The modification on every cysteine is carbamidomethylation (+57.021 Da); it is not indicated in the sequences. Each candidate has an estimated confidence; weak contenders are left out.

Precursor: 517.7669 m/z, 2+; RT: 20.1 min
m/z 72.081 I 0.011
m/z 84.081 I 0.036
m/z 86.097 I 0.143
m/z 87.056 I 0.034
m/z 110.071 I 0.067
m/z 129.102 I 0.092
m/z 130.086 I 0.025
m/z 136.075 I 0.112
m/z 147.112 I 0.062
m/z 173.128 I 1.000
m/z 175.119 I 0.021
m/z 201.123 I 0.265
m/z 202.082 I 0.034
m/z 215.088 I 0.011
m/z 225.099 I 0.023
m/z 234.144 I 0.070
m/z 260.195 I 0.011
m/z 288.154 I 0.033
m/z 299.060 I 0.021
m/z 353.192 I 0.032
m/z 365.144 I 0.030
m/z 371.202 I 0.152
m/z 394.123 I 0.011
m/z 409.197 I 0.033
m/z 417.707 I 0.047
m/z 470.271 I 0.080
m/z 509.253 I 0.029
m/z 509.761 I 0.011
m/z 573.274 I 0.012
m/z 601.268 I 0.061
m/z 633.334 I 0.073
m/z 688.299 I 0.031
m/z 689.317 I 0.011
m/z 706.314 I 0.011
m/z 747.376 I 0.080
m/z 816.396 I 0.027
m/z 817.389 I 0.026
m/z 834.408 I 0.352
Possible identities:
1. SLSNYVHSK (confidence 0.99)
Molecular formula: C45H71N13O15
Source protein: Alpha-galactosidase (100117222, A0A7M7LJT6)
Residues: 108-116
Species: Nasonia vitripennis
Neutral mass: 1033.519 Da
Fragment matches: 147.112 [y1] | 234.144 [y2] | 371.202 [y3] | 470.271 [y4] | 633.334 [y5] | 747.376 [y6] | 834.408 [y7] | 417.707 [y7(2+)] | 201.123 [b2] | 288.154 [b3] | 129.102 [y1-H2O] | 130.086 [y1-NH3] | 353.192 [y3-H2O] | 816.396 [y7-H2O] | 817.389 [y7-NH3] | 409.197 [y7-NH3(2+)] | 173.128 [a2] | 509.253 [precursor-NH3(2+)] | 202.082 [internal SN] | 225.099 [internal HS] | 365.144 [internal SNY] | 72.081 [Imm-V] | 84.081 [Imm-K-NH3] | 86.097 [Imm-L/I] | 87.056 [Imm-N] | 110.071 [Imm-H] | 136.075 [Imm-Y]

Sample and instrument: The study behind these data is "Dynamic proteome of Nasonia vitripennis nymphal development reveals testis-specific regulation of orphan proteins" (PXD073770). The biological source of the sample is Nasonia vitripennis. The proteins had been digested by trypsin. Mass spectrometer used: Q Exactive HF.